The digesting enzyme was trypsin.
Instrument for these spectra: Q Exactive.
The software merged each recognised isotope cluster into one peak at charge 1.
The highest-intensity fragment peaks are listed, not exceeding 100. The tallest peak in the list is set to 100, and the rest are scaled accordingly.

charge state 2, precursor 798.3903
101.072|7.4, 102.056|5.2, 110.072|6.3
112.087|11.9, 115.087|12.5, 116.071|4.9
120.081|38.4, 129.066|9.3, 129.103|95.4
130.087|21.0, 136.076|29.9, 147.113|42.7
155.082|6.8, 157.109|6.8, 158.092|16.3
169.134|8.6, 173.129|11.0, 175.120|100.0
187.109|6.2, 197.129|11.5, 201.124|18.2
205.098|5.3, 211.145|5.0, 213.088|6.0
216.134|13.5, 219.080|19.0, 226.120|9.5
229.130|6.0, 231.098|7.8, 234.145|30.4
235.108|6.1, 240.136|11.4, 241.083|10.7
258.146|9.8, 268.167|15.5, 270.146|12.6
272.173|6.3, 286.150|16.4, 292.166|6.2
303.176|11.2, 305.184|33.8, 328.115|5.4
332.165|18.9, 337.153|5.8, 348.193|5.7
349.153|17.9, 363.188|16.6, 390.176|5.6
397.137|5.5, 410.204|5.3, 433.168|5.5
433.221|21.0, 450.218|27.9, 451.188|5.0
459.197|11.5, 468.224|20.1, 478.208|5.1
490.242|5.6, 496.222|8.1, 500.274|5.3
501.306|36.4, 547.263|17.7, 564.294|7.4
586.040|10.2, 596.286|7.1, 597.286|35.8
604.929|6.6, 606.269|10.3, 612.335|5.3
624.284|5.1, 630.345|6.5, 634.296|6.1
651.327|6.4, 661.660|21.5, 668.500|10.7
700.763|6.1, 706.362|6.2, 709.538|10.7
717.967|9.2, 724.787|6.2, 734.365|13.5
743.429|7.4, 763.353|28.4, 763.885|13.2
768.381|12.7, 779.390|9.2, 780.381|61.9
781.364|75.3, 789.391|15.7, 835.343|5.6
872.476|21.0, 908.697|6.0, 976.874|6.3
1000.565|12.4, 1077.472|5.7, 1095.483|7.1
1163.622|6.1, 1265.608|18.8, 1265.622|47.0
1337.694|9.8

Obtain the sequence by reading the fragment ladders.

The 2+ precursor ion, m/z 798.3903, has neutral mass 1594.766 Da.

Reading the y ions from the C-terminus, with water plus a proton (19.018) as the start:
y1 147.113: +128.095 = K
y2 234.145: +87.032 = S
y3 305.184: +71.039 = A
y5 501.306: +196.122 = a gap consistent with P + V
y6 630.345: +129.039 = E
y7 743.429: +113.084 = L/I
y8 872.476: +129.047 = E
y9 1000.565: +128.089 = K
y10 1163.622: +163.057 = Y
y12 1337.694: +174.072 = a mass that would fit S + S
Going from the last y ion to the whole peptide (MH+): 258.08 = a mass that would fit E + E

From these steps alone: [258.08 Da][174.072 Da]YKELE[196.122 Da]ASK. L stands for leucine or isoleucine, which have the same mass.

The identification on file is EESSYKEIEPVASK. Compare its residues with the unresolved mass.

EE accounts for the 258.08 gap (calc. 258.085).
SS accounts for the 174.072 gap (calc. 174.064).
PV accounts for the 196.122 gap (calc. 196.121).
The peptide's calculated mass is 1594.773 Da.

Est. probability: 99%
Peak identities:
102.056: a_1
129.103: y_1-H2O
130.087: y_1-NH3
136.076: imm Y
147.113: y_1
216.134: y_2-H2O
231.098: a_2
234.145: y_2
240.136: internal VAS-H2O
241.083: b_2-H2O
258.146: internal VAS
268.167: internal PVA
305.184: y_3
328.115: b_3-H2O
500.274: internal KEIE
501.306: y_5
612.335: y_6-H2O
630.345: y_6
743.429: y_7
789.391: precursor-H2O++
835.343: b_7-H2O
872.476: y_8
1000.565: y_9
1077.472: b_9-H2O
1095.483: b_9
1163.622: y_10
1337.694: y_12